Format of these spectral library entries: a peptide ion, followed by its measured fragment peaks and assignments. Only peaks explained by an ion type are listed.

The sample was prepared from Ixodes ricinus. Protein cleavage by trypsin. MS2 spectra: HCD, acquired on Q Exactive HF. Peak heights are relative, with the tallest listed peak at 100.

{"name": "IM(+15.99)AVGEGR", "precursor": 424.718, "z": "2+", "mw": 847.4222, "mz_array": [175.119, 197.129, 232.140, 261.126, 332.164, 392.719, 418.204, 517.271, 588.311, 671.347, 735.345], "intensity_array": [11, 13, 22, 24, 11, 15, 36, 30, 100, 31, 11], "label": ["y1", "b2-64", "y2", "b2", "b3", "p-64^2+", "y4", "y5", "y6", "y7-64", "y7"]}
Confidence in the match: firm, 99%